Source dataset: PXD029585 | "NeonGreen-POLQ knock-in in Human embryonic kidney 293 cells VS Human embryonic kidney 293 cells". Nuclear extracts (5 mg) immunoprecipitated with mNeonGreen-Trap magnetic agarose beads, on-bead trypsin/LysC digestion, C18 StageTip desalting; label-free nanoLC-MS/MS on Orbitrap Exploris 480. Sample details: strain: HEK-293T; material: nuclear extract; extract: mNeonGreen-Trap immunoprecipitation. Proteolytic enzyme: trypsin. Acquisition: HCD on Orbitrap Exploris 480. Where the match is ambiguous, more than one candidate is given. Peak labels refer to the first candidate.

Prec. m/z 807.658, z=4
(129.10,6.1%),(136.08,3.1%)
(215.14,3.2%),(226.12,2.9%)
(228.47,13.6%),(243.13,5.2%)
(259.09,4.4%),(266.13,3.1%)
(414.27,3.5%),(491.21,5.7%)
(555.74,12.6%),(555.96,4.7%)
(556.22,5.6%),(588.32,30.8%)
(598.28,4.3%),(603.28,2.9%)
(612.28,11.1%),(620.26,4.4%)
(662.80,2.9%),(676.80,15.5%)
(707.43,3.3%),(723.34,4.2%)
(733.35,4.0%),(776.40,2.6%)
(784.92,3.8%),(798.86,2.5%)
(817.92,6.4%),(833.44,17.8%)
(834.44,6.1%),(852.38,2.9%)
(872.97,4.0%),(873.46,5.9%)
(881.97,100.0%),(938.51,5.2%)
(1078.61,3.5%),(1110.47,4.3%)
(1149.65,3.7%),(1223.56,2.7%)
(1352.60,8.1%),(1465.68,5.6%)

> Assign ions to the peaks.
414.27 y4; 707.43 y6 +HR; 1078.61 y11; 1149.65 y12 +A; 784.92 y15²⁺ +QYQ; 833.44 y16²⁺ +P; 555.96 y16³⁺; 881.97 y17²⁺ +P; 588.32 y17³⁺; 938.51 y18²⁺ +I; 266.13 b2 +HQ; 723.34 b6; 852.38 b7 +E; 491.21 b8²⁺ +E; 1110.47 b9 +E; 555.74 b9²⁺; 1223.56 b10 +L; 612.28 b10²⁺; 1352.60 b11 +E; 676.80 b11²⁺; 1465.68 b12 +I; 733.35 b12²⁺; 129.10 y1-H2O; 776.40 y15-NH3²⁺; 872.97 y17-H2O²⁺; 873.46 y17-NH3²⁺; 603.28 b10-H2O²⁺; 215.14 internal EL-CO; 226.12 internal PQ; 243.13 internal EL; 259.09 internal EE; 136.08 immonium Y

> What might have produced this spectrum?
HQKEAEEEELEIPPQYQAGGSGIHRPVAK
Conf.: 0.99

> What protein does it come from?
RRP12-like protein (RRP12, Q5JTH9), residues 1197 to 1225.

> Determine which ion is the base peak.
Ion y17²⁺ is the peak at m/z 881.97: the last 17 residues (PPQYQAGGSGIHRPVAK), charge 2+.